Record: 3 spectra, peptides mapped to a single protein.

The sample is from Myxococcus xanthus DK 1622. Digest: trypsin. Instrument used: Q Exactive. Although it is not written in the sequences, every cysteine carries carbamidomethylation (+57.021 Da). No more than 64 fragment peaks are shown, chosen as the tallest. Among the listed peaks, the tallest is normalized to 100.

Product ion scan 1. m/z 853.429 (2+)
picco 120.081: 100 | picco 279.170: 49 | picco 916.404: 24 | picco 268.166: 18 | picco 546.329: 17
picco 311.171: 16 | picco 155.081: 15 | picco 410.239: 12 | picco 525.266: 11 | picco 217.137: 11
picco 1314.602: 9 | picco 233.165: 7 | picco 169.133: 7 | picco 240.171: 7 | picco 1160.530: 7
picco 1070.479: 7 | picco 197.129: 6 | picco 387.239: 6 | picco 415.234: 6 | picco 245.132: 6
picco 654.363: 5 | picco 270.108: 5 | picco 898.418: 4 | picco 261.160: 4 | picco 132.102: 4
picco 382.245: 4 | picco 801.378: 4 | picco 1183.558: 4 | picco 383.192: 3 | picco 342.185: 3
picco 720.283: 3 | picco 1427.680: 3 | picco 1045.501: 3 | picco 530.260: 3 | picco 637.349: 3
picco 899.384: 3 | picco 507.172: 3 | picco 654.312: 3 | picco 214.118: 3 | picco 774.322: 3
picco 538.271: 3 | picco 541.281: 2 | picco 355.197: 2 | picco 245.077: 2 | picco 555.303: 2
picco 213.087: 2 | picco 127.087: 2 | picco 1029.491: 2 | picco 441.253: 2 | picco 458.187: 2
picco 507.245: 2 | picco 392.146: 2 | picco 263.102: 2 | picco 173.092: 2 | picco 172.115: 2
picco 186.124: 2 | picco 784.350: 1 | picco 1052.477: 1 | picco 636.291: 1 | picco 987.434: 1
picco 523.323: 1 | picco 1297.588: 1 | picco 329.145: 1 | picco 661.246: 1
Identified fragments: immonium F 120.08, int(PG-CO) 127.09, y1+ 132.10, int(PG) 155.08, int(PV-CO) 169.13, int(VN-CO) 186.12, int(PV) 197.13, int(DP) 213.09, int(VN) 214.12, a2+ 217.14, int(DE) 245.08, b2+ 245.13, y2-H2O+ 261.16, int(FD) 263.10, int(PGL) 268.17, int(DPG) 270.11, y2+ 279.17, int(PVN) 311.17, int(NVD) 329.15, b3+ 342.19, int(DPGL) 383.19, int(DEF) 392.15, int(PVNV) 410.24, int(PGLF) 415.23, b4+ 441.25, int(NVDE) 458.19, int(DEFD) 507.17, int(PVNVD) 525.27, b5-NH3+ 538.27, y5+ 546.33, int(PVNVDE) 654.31, b6+ 654.36, b9+ 1045.50, b10+ 1160.53, b12-NH3+ 1297.59, b12+ 1314.60, b13+ 1427.68
First choice: MLPVNVDEFDPGLFL
Certainty: 0.99

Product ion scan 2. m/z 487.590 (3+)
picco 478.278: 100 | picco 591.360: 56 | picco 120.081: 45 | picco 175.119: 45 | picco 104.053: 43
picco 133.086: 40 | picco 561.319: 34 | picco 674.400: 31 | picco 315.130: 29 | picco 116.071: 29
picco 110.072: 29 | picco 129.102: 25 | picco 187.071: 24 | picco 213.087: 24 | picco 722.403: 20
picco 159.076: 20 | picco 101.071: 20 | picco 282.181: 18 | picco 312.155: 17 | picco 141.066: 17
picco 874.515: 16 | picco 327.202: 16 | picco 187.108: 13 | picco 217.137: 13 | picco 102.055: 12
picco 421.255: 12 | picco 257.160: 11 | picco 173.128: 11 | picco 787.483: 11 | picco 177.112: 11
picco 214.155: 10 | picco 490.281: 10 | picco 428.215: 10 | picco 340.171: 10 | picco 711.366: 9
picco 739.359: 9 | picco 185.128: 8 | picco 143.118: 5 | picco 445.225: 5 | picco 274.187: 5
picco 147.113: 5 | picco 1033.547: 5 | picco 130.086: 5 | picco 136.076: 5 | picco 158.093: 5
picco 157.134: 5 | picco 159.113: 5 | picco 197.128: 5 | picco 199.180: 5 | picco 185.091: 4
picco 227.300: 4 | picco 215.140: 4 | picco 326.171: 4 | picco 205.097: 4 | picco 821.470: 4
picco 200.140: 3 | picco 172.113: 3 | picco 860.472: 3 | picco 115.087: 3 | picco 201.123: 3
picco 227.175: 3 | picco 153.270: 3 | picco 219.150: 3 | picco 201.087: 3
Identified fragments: immonium Q 101.07, immonium E 102.06, immonium M 104.05, immonium F 120.08, y1-NH3+ 158.09, a2+ 159.08, y1+ 175.12, int(PD-CO) 185.09, b2+ 187.07, int(GF) 205.10, int(PD) 213.09, y2-NH3+ 257.16, y2+ 274.19, int(PDV) 312.16, b3+ 315.13, int(LPD) 326.17, y3+ 421.26, b4+ 428.22, y4+ 478.28, y5+ 591.36, a7+ 711.37, y6+ 722.40, b7+ 739.36, y7+ 821.47, y9+ 1033.55
First choice: GEQLPDVMIGFVR
Certainty: 0.99

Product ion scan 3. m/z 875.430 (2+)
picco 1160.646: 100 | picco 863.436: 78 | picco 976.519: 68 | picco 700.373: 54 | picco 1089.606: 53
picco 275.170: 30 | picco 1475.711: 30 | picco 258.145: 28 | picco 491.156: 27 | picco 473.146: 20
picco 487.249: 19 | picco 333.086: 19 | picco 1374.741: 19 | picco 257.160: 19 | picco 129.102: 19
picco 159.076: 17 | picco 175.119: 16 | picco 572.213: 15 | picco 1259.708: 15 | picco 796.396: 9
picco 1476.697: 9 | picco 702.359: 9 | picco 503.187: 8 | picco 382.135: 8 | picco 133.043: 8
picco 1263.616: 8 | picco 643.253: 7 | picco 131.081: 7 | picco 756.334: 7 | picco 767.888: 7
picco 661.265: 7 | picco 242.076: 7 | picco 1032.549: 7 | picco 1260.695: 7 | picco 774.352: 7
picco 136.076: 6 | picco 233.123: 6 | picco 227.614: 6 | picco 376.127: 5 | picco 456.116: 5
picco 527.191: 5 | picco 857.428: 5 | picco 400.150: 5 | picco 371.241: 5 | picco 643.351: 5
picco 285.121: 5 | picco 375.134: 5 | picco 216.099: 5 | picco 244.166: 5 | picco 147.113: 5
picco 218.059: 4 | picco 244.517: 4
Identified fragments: y1-H2O+ 129.10, a2+ 131.08, immonium C(cam) 133.04, immonium Y 136.08, y1+ 147.11, b2+ 159.08, b3+ 216.10, int(GC) 218.06, y2-H2O+ 257.16, y2-NH3+ 258.15, y2+ 275.17, int(GCD) 333.09, int(CDV) 375.13, b4+ 376.13, b5-H2O+ 473.15, y4+ 487.25, b5+ 491.16, b6-H2O+ 572.21, b7-H2O+ 643.25, y5+ 643.35, b7+ 661.27, y6+ 700.37, b8-H2O+ 756.33, y13++ 767.89, b8+ 774.35, y14++ 796.40, y7+ 863.44, y8+ 976.52, y9+ 1089.61, y10+ 1160.65, y11+ 1259.71, b12+ 1263.62, y12+ 1374.74, b14+ 1475.71
First choice: SAGCDVALLYGRPDQK
Certainty: 0.99

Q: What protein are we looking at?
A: NYN domain-containing protein (MXAN_6701, Q1CXQ5).

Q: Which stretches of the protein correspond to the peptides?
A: GEQLPDVMIGFVR (64-76), SAGCDVALLYGRPDQK (80-95), MLPVNVDEFDPGLFL (181-195).

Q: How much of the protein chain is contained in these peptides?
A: 23% (44 of 195 residues).